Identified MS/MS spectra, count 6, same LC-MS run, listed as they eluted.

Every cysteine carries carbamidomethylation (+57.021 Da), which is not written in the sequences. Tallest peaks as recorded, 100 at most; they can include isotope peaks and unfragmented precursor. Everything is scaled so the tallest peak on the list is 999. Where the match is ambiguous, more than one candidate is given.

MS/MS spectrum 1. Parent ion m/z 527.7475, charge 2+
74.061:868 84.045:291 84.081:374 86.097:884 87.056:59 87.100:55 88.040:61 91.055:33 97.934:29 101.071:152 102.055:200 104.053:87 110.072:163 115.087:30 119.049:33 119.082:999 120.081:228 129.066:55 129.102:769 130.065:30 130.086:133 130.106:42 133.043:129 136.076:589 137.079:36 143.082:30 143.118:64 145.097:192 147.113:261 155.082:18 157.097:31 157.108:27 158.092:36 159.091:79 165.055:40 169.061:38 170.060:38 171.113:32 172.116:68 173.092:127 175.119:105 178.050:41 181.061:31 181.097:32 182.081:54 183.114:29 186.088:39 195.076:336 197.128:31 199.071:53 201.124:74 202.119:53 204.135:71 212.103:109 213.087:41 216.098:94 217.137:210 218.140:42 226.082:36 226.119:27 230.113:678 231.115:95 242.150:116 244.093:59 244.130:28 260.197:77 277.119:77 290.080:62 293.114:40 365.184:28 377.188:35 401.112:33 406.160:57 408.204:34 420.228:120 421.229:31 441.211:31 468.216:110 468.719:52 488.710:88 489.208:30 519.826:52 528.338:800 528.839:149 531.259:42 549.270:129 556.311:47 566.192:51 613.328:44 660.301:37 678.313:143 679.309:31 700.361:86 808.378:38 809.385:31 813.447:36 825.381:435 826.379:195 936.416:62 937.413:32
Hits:
#1 TQFEECLK: very strong
Protein match: Uncharacterized protein (NEMVEDRAFT_v1g240988, A7RVK1)
Residues: 210-217
Fragment matches: 74.061 is a(1), 84.045 is immonium E-H2O, 84.081 is immonium K-NH3, 86.097 is immonium L/I, 87.100 is immonium L/I 13C, 101.071 is immonium Q, 102.055 is immonium E, 120.081 is immonium F, 129.102 is y(1)-H2O, 130.086 is y(1)-NH3, 130.106 is y(1)-H2O 13C, 133.043 is immonium C(cam), 147.113 is y(1), 202.119 is a(2), 212.103 is b(2)-H2O, 213.087 is b(2)-NH3, 230.113 is b(2), 231.115 is b(2) 13C, 260.197 is y(2), 406.160 is FEE internal, 420.228 is y(3), 421.229 is y(3) 13C, 468.216 is y(7)-H2O^2, 468.719 is y(7)-H2O^2 13C, 531.259 is y(4)-H2O, 549.270 is y(4), 566.192 is FEEC internal, 660.301 is y(5)-H2O, 678.313 is y(5), 825.381 is y(6), 826.379 is y(6) 13C, 936.416 is y(7)-NH3, 937.413 is y(7)-NH3 13C

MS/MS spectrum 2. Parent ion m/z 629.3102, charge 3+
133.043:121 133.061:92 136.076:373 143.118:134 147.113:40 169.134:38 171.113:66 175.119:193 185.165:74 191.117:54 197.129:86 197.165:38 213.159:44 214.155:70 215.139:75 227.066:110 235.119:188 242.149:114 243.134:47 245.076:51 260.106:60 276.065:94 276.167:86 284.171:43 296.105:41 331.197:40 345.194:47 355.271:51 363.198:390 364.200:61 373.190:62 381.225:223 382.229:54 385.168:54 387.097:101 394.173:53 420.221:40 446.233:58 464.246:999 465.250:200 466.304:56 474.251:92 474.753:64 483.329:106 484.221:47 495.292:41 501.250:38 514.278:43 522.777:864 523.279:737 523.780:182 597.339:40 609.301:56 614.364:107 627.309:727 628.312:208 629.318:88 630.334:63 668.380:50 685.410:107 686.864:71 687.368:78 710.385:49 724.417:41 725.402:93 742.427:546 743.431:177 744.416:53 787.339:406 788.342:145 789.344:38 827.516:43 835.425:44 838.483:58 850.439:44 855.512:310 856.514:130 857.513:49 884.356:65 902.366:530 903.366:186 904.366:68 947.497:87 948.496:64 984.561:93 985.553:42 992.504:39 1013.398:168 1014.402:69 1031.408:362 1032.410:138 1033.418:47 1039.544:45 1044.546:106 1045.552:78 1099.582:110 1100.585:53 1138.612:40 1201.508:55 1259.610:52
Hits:
#1 KLLQMAGIEDCYTSTR: very strong
Protein match: Small ribosomal subunit protein uS5 (NEMVEDRAFT_v1g178799, A7RJJ7)
Residues: 196-211
Fragment matches: 133.043 is immonium C(cam), 136.076 is immonium Y, 143.118 is GI-CO internal, 169.134 is b(3)-H2O^2, 171.113 is GI internal, 175.119 is y(1), 214.155 is LQ-CO internal, 215.139 is IE-CO internal, 227.066 is ED-H2O internal, 242.149 is LQ internal, 243.134 is IE internal, 245.076 is ED internal, 260.106 is QM internal, 276.065 is DC internal, 276.167 is y(2), 355.271 is b(3), 363.198 is y(3), 364.200 is y(3) 13C, 373.190 is LQM internal, 385.168 is y(6)-H2O^2, 394.173 is y(6)^2, 446.233 is y(4)-H2O, 464.246 is y(4), 465.250 is y(4) 13C, 466.304 is b(4)-NH3, 483.329 is b(4), 597.339 is b(5)-NH3, 609.301 is y(5)-H2O, 614.364 is b(5), 627.309 is y(5), 628.312 is y(5) 13C, 629.318 is y(5) 13C2, 668.380 is b(6)-NH3, 685.410 is b(6), 724.417 is b(7)-H2O, 725.402 is b(7)-NH3, 742.427 is b(7), 743.431 is b(7) 13C, 787.339 is y(6), 788.342 is y(6) 13C, 789.344 is y(6) 13C2, 827.516 is a(8), 838.483 is b(8)-NH3, 855.512 is b(8), 856.514 is b(8) 13C, 857.513 is b(8) 13C2, 884.356 is y(7)-H2O, 902.366 is y(7), 903.366 is y(7) 13C, 904.366 is y(7) 13C2, 984.561 is b(9), 1013.398 is y(8)-H2O, 1014.402 is y(8)-H2O 13C, 1031.408 is y(8), 1032.410 is y(8) 13C, 1033.418 is y(8) 13C2, 1099.582 is b(10), 1100.585 is b(10) 13C, 1201.508 is y(10), 1259.610 is b(11)

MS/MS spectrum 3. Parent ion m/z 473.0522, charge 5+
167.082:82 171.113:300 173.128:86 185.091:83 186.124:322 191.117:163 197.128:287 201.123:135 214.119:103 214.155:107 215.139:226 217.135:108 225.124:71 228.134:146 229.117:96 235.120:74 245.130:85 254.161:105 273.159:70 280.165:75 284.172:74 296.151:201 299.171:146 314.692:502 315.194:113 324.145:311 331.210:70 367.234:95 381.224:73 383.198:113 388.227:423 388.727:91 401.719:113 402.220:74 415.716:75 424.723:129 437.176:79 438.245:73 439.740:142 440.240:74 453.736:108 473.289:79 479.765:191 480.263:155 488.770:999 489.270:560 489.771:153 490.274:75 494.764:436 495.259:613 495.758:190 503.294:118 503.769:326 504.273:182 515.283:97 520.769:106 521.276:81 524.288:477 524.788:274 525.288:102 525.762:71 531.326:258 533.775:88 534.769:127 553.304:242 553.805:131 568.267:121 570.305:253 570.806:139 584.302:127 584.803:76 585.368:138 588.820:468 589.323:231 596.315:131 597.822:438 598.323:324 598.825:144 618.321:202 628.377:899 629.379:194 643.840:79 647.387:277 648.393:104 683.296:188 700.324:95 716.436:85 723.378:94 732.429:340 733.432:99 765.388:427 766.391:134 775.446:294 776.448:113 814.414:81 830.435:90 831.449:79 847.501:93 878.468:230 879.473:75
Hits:
#1 HWMLDKLSGVFAPRPSTGPHK: very strong
Protein match: 40S ribosomal protein S4 (NEMVEDRAFT_v1g173646, A7SRV8)
Residues: 17-37
Fragment matches: 191.117 is y(3)^2, 284.172 is y(2), 296.151 is a(2), 324.145 is b(2), 381.224 is y(3), 437.176 is b(3)-H2O, 438.245 is y(4), 453.736 is b(7)-H2O^2, 479.765 is y(9)-H2O^2, 480.263 is y(9)-H2O^2 13C, 488.770 is y(9)^2, 489.270 is y(9)^2 13C, 489.771 is y(9)^2 13C2, 490.274 is y(9)^2 13C3, 515.283 is y(10)-H2O^2, 524.288 is y(10)^2, 524.788 is y(10)^2 13C, 525.288 is y(10)^2 13C2, 525.762 is b(9)-H2O^2, 534.769 is b(9)^2, 568.267 is b(4), 584.302 is b(10)^2, 584.803 is b(10)^2 13C, 588.820 is y(11)-H2O^2, 589.323 is y(11)-H2O^2 13C, 596.315 is PRPSTG internal, 597.822 is y(11)^2, 598.323 is y(11)^2 13C, 598.825 is y(11)^2 13C2, 683.296 is b(5), 723.378 is y(7)

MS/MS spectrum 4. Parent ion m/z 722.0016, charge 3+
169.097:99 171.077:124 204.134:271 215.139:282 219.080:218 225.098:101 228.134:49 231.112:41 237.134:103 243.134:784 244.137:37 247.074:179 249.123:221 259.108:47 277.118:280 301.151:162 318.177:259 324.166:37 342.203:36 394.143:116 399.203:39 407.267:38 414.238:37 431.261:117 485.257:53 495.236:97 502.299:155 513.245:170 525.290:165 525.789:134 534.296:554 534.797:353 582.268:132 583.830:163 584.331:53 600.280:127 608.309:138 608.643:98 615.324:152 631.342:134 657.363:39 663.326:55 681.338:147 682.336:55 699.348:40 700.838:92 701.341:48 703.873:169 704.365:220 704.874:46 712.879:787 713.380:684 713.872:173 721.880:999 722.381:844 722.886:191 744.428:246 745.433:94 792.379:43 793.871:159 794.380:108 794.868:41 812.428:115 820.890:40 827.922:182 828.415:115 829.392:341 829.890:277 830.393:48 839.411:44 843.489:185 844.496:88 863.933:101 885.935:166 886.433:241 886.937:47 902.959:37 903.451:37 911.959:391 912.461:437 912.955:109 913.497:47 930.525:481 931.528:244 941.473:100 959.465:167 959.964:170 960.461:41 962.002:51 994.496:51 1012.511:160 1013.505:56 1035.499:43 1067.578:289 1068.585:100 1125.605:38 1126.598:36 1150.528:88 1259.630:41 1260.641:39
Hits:
#1 DMFLAGEHLDKDTMQWAR: strong
Protein match: Acyl-CoA synthetase short-chain family member 3, mitochondrial (NEMVEDRAFT_v1g158601, A7RH51)
Residues: 414-431
Fragment matches: 219.080 is a(2), 247.074 is b(2), 394.143 is b(3), 700.838 is y(11)^2, 701.341 is y(11)^2 13C, 792.379 is y(6), 793.871 is y(13)^2, 794.380 is y(13)^2 13C, 829.392 is y(14)^2, 829.890 is y(14)^2 13C, 830.393 is y(14)^2 13C2, 885.935 is y(15)^2, 886.433 is y(15)^2 13C, 886.937 is y(15)^2 13C2, 959.465 is y(16)^2, 959.964 is y(16)^2 13C, 960.461 is y(16)^2 13C2, 1035.499 is y(8), 1150.528 is y(9)

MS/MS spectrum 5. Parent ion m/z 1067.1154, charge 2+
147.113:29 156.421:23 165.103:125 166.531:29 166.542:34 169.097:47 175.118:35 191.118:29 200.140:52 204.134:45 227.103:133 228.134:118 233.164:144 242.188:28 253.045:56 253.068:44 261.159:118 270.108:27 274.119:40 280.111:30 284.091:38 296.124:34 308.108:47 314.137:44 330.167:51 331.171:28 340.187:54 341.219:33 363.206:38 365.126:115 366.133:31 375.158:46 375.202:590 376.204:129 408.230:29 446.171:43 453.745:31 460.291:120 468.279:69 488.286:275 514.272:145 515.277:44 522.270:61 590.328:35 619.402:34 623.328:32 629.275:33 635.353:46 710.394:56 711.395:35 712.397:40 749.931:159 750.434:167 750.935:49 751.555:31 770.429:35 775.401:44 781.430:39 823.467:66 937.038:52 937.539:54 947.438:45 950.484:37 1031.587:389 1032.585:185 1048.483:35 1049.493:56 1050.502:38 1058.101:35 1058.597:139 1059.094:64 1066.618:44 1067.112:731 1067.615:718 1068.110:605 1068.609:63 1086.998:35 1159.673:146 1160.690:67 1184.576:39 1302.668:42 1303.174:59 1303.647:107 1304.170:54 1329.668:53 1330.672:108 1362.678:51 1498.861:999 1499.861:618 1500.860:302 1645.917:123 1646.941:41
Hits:
#1 FINLFPEIKPYIQEILR: strong
Protein match: AP-2 complex subunit alpha (NEMVEDRAFT_v1g236331, A7RH33)
Residues: 547-563
Fragment matches: 175.118 is y(1), 200.140 is IN-CO internal, 227.103 is PE internal, 228.134 is IN internal, 233.164 is a(2), 242.188 is IK internal, 261.159 is b(2), 340.187 is PEI internal, 341.219 is INL internal, 375.202 is b(3), 376.204 is b(3) 13C, 460.291 is a(4), 468.279 is PEIK internal, 488.286 is b(4), 635.353 is b(5), 749.931 is y(12)^2, 750.434 is y(12)^2 13C, 750.935 is y(12)^2 13C2, 823.467 is y(13)^2, 937.038 is y(15)^2, 937.539 is y(15)^2 13C, 1031.587 is y(8), 1032.585 is y(8) 13C, 1058.101 is parent-H2O^2, 1058.597 is parent-NH3^2, 1059.094 is parent-NH3^2 13C, 1067.112 is parent^2, 1067.615 is parent^2 13C, 1068.110 is parent^2 13C2, 1068.609 is parent^2 13C3, 1159.673 is y(9), 1498.861 is y(12), 1499.861 is y(12) 13C, 1500.860 is y(12) 13C2, 1645.917 is y(13)

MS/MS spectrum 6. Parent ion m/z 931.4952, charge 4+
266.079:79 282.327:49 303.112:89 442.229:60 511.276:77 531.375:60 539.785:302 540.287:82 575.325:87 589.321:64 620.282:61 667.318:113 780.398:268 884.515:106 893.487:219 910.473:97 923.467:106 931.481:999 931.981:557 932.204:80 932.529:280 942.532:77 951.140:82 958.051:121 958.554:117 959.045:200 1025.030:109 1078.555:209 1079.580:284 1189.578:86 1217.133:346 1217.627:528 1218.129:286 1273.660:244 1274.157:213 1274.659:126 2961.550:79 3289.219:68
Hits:
#1 NPRPSDIIQGVLGDCWFLSSLAVLAERPELLEK: strong
Protein match: Calpain catalytic domain-containing protein (NEMVEDRAFT_v1g169580, A7SE78)
Residues: 94-126
Fragment matches: 511.276 is b(9)^2, 539.785 is b(10)^2, 540.287 is b(10)^2 13C, 589.321 is b(11)^2, 667.318 is b(6), 780.398 is b(7), 884.515 is y(7), 893.487 is b(8), 958.051 is y(17)^2, 958.554 is y(17)^2 13C, 1078.555 is b(10), 1217.133 is y(21)^2, 1217.627 is y(21)^2 13C, 1218.129 is y(21)^2 13C2, 1273.660 is y(22)^2, 1274.157 is y(22)^2 13C, 1274.659 is y(22)^2 13C2

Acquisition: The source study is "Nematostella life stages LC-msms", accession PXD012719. The specimen is from Nematostella vectensis. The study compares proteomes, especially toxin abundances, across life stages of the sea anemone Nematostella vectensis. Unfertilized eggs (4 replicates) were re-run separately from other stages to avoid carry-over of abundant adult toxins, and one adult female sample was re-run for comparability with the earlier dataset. The proteins were cleaved with trypsin. Fragmentation by HCD; spectra measured on Q Exactive.